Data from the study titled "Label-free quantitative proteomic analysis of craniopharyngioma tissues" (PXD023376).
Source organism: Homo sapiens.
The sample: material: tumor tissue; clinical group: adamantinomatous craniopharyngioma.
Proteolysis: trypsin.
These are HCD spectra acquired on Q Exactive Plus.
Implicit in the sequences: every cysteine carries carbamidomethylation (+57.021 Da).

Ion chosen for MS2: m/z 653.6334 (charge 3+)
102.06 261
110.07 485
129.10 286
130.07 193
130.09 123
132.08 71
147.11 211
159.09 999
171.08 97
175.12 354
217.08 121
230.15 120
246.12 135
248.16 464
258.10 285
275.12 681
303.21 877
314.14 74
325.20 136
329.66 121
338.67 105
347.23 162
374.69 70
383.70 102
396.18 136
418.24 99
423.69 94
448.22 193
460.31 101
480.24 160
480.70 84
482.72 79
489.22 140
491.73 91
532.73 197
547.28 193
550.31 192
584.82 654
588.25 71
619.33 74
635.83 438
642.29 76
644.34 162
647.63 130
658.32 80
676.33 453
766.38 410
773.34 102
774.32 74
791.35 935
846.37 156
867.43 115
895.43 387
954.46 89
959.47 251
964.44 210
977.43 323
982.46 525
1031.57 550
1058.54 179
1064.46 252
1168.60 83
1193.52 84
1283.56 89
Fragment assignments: 159.09 imm. W, 791.35 y6, 303.21 y2, 982.46 b9, 676.33 y5, 766.38 b7, 895.43 b8, 175.12 y1, 977.43 y7, 102.06 imm. E, 1064.46 y8, 964.44 b9-H2O, 532.73 y8++, 448.22 b8++, 547.28 y4, 550.31 b5, 489.22 y7++, 325.20 b3, 396.18 y6++, 647.63 p-H2O+++, 217.08 int SE, 329.66 y5-H2O++, 867.43 a8, 338.67 y5++, 773.34 y6-H2O, 383.70 b7++, 418.24 y3, 491.73 b9++, 1283.56 b11, 954.46 a9, 480.70 y7-NH3++, 658.32 y5-H2O, 482.72 b9-H2O++, 642.29 b11++, 774.32 y6-NH3, 619.33 b6-H2O, 588.25 y9-H2O++, 374.69 b7-H2O++
Plausible peptides:
1) APRPQSEESWDEEDKR	confident
PTMs: none; Calculated monoisotopic mass: 1957.8766 Da; Share of listed intensity explained: 59%; Backbone bonds with an ion: 11 of 15